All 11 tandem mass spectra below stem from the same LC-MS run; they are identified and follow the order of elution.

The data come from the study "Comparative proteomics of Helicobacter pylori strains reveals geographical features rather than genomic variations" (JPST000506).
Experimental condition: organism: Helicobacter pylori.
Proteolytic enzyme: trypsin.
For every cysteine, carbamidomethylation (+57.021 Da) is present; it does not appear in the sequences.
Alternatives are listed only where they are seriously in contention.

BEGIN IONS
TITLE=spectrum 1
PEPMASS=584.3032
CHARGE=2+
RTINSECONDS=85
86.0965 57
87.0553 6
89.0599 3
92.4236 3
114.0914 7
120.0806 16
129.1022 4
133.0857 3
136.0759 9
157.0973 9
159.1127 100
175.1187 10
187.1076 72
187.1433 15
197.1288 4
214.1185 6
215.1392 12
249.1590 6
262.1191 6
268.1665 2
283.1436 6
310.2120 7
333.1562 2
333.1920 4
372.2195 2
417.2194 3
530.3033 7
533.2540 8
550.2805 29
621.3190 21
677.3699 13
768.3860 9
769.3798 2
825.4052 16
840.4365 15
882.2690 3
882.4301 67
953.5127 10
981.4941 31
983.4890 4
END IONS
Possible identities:
  SVVGGFAPFMR	99%
Mass error: +1.0 ppm
Marked peaks: 120.08 immonium F, 129.10 int(VG-CO), 157.10 int(VG), 159.11 a2, 175.12 y1, 187.11 b2, 214.12 int(VGG), 262.12 int(GGF), 268.17 b3-H2O, 333.16 int(GGFA), 533.25 y4-NH3, 550.28 y4, 621.32 y5, 768.39 y6, 769.38 y6 13C, 825.41 y7, 882.43 y8, 981.49 y9

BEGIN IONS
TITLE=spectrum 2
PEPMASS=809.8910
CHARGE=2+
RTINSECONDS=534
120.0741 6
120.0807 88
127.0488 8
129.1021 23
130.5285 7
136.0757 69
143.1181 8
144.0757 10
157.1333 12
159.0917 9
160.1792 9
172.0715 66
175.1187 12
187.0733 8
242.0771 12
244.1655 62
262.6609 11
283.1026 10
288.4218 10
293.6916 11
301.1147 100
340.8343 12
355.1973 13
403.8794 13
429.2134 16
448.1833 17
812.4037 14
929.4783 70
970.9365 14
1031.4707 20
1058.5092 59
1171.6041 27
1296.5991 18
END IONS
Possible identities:
  NGEFIEGAWELEPK	90%
Mass error: -0.0 ppm
Marked peaks: 120.08 immonium F, 129.10 y1-H2O, 144.08 a2, 159.09 immonium W, 172.07 b2, 187.07 int(GE), 244.17 y2, 283.10 b3-H2O, 301.11 b3, 355.20 y3-H2O, 429.21 int(WEL), 448.18 b4, 929.48 y8, 1058.51 y9, 1171.60 y10

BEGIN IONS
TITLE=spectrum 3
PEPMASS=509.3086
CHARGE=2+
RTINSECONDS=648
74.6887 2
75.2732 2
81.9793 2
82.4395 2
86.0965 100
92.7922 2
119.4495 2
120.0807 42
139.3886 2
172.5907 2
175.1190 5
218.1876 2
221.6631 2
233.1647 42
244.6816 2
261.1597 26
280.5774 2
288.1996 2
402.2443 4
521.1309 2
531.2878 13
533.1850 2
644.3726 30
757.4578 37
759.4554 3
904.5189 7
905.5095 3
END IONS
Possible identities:
  IFLLENIR	99%
Mass error: +0.8 ppm
Marked peaks: 86.10 immonium L/I, 120.08 immonium F, 175.12 y1, 233.16 a2, 261.16 b2, 288.20 y2, 402.24 y3, 531.29 y4, 644.37 y5, 757.46 y6, 904.52 y7, 905.51 y7 13C

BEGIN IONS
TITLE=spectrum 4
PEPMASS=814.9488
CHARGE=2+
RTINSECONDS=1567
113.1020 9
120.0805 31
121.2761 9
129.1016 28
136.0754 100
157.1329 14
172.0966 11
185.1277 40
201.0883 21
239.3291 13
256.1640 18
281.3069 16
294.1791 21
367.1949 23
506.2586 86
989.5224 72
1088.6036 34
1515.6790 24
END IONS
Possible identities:
  IAAEGVVALEVAPDFK	90%
Mass error: +0.6 ppm
Marked peaks: 120.08 immonium F, 129.10 y1-H2O, 157.13 a2, 185.13 b2, 201.09 int(AE), 256.16 b3, 294.18 y2, 367.19 b4-H2O, 506.26 y4, 989.52 y9, 1088.60 y10

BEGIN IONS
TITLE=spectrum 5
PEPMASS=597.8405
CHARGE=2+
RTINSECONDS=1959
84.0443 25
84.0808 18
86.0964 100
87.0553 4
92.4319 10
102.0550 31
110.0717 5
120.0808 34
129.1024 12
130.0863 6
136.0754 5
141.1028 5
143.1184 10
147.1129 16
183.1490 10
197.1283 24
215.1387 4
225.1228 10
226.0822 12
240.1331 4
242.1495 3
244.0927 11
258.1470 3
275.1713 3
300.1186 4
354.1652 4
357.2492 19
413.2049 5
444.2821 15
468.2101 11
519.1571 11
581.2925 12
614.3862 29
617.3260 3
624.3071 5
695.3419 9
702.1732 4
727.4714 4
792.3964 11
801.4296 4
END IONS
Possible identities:
  [Gln->pyro-Glu]-QLENLGLSPIK	99%
Mass error: +0.7 ppm
Marked peaks: 84.04 a1, 84.08 immonium K-NH3, 86.10 immonium L/I, 87.06 immonium N, 102.06 immonium E, 129.10 y1-H2O, 130.09 y1-NH3, 147.11 y1, 197.13 a2, 225.12 b2, 226.08 int(EN-H2O), 240.13 int(GLS-H2O), 244.09 int(EN), 258.15 int(GLS), 354.17 b3, 357.25 y3, 444.28 y4, 468.21 b4, 581.29 b5, 614.39 y6, 727.47 y7

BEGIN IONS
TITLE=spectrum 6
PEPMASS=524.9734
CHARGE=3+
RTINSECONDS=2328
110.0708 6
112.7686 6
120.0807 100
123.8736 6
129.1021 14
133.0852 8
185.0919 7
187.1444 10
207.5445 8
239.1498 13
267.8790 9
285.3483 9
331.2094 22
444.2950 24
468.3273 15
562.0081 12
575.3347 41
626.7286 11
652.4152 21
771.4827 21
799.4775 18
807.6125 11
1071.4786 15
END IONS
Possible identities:
  VRVIPSFAQMLGVR	90%
Mass error: +0.9 ppm
Marked peaks: 120.08 b2-NH3++, 185.09 int(PS), 239.15 b2-NH3, 331.21 y3, 444.30 y4, 468.33 b4, 575.33 y5, 652.42 b6, 771.48 a7, 799.48 b7

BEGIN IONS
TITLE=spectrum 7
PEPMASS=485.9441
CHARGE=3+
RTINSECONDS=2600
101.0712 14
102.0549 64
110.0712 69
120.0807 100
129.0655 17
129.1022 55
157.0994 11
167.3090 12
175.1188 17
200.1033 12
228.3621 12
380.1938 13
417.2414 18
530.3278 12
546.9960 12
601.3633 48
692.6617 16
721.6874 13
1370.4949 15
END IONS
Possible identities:
  AGELTAQALALLER	90%
Mass error: +0.8 ppm
Marked peaks: 101.07 a2, 102.05 immonium E, 129.07 b2, 175.12 y1, 417.24 y3, 530.33 y4, 601.36 y5

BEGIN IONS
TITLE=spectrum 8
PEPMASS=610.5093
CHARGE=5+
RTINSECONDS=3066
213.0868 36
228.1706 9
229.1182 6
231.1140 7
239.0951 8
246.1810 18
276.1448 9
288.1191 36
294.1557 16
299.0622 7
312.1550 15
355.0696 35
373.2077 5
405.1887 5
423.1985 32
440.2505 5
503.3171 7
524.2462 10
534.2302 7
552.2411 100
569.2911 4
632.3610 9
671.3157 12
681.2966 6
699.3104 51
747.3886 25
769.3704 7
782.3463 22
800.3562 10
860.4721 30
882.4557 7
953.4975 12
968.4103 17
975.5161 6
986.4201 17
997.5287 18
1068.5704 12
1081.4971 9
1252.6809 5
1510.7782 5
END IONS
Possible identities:
  HGVEEFTADIPDVKEEALAHLDESGIVK	99%
Mass error: +0.4 ppm
Marked peaks: 213.09 int(PD), 228.17 y2-H2O, 229.12 int(VE), 246.18 y2, 276.14 b3-H2O, 288.12 int(TAD), 294.16 b3, 312.16 int(PDV), 405.19 b4-H2O, 423.20 b4, 440.25 int(PDVK), 503.32 y5, 524.25 a5, 534.23 b5-H2O, 552.24 b5, 569.29 int(PDVKE), 632.36 y6, 671.32 a6, 681.30 b6-H2O, 699.31 b6, 747.39 y7, 782.35 b7-H2O, 800.36 b7, 860.47 y8, 968.41 b9-H2O, 975.52 y18++, 986.42 b9, 997.53 y9, 1068.57 y10, 1081.50 b10-H2O, 1252.68 y12, 1510.78 y14

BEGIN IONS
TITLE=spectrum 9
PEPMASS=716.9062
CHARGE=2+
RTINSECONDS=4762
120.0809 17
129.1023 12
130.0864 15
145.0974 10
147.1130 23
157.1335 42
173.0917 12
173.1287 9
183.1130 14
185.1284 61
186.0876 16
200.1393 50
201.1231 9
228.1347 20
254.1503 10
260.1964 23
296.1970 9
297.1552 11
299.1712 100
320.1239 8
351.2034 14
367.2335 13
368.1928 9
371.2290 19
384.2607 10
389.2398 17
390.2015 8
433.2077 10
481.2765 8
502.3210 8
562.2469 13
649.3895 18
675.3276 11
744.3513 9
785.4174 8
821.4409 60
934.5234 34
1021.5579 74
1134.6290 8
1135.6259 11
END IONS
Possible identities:
  LANLSLGDFIEIK	99%
Mass error: +0.4 ppm
Marked peaks: 120.08 immonium F, 129.10 y1-H2O, 130.09 y1-NH3, 147.11 y1, 157.13 a2, 173.13 int(LS-CO), 183.11 int(LS-H2O), 185.13 b2, 186.09 int(AN), 200.14 int(NL-CO), 201.12 int(LS), 228.13 int(NL), 260.20 y2, 299.17 b3, 320.12 int(GDF), 371.23 y3-H2O, 389.24 y3, 390.20 int(FIE), 433.21 int(LGDF), 481.28 b5-H2O, 502.32 y4, 649.39 y5, 821.44 y7, 934.52 y8, 1021.56 y9, 1134.63 y10, 1135.63 y10 13C

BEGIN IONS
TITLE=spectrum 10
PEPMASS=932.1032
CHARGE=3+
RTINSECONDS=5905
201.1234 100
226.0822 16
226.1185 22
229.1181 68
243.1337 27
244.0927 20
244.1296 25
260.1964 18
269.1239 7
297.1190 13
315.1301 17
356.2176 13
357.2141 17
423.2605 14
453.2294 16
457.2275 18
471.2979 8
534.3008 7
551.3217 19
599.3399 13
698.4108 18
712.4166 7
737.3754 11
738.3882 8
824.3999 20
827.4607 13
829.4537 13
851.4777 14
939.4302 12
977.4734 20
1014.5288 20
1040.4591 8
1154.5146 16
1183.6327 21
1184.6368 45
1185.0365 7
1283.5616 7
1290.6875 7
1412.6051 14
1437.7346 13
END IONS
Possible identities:
  ENAIDEQARELLEENTDEIEFMR	90%
Mass error: +4.1 ppm
Marked peaks: 226.08 b2-H2O, 244.09 b2, 297.12 b3-H2O, 315.13 b3, 356.22 int(ELL), 453.23 y3, 824.40 y6, 939.43 y7, 1040.46 y8, 1154.51 y9, 1283.56 y10, 1412.61 y11

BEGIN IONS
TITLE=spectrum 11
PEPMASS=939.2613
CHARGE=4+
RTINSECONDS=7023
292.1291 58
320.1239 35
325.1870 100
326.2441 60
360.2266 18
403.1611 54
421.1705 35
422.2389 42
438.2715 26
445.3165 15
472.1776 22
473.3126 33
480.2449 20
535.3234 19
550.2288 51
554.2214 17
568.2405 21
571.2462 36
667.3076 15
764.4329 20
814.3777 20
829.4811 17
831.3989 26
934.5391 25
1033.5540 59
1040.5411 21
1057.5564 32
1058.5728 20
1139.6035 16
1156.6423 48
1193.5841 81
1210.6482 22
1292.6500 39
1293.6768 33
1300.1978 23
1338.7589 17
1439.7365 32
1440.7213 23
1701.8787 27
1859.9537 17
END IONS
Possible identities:
  LIVFLNENNVPVQLTSISAPEHKFEGLTQIFQK	90%
Mass error: +0.5 ppm
Marked peaks: 325.19 int(PVQ), 326.24 b3, 360.23 int(IVF), 422.24 y3, 438.27 int(PVQL), 445.32 a4, 472.18 int(NENN), 473.31 b4, 535.32 y4, 764.43 y6, 829.48 b7, 934.54 y8, 1040.54 b9-NH3, 1057.56 b9, 1058.57 b9 13C, 1139.60 b10-NH3, 1156.64 b10, 1210.65 y10, 1338.76 y11, 1701.88 y14, 1859.95 y16